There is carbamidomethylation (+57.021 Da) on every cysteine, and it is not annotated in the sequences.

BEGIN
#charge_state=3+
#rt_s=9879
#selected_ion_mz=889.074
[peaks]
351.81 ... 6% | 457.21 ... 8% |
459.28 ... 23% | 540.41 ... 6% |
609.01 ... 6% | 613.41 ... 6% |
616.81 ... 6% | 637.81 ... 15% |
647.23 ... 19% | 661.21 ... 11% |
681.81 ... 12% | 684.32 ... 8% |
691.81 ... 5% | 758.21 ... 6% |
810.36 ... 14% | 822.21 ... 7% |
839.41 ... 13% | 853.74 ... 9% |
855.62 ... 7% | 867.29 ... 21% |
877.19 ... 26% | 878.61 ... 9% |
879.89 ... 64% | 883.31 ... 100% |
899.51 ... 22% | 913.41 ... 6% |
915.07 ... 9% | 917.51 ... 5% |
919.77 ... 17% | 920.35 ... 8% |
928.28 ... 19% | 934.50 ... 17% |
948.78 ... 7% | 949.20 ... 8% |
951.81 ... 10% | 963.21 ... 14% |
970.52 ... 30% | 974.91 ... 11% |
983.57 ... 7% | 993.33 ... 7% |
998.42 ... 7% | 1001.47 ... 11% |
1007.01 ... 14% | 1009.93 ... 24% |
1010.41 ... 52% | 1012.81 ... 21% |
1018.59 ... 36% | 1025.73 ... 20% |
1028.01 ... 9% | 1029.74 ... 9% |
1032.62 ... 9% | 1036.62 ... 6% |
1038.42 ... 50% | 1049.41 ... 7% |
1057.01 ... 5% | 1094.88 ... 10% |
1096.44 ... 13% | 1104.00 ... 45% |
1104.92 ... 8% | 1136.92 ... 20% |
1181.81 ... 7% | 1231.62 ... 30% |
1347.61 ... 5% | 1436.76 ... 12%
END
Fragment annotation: 459.28: y5, 647.23: y7 +GM, 810.36: y8 +Y, 970.52: y18 2+, 457.21: b4, 613.41: b6 +GV, 855.62: b8 +LE, 1018.59: b9 +Y, 928.28: b17 2+, 1010.41: b18 2+ +Y, 1038.42: b19 2+ +G, 1104.00: b20 2+ +M, 1231.62: b23 2+ +PGT, 1029.74: b19-H2O 2+, 883.31: prec-H2O 3+
Possible sequences:
1. LVEDGVLEYWSSGSTTMYGMPGTGK, good
Chemical formula: C117H177N27O40S2; Bond coverage: 10 of 24; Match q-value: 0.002; Source protein: Dissimilatory sulfite reductase D (dsmv_2207, S7V3U6); Protein positions: 47-71; Precursor neutral mass: 2664.200 Da; Residues whose order the peaks leave open: L1-D4, G5-V6, W10-M17, P21-T23, G24-K25

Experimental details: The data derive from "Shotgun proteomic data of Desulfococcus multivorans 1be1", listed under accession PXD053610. Origin (species): Desulfococcus multivorans DSM 2059. Sample conditions: strain: 1be1 (DSM 2059); material: cells; extract: whole-cell lysate, tryptic digest (soluble proteins, shotgun). The protease used was trypsin. The instrument used was Bruker Daltonics amaZon series. Fragment tolerance: 0.5 m/z.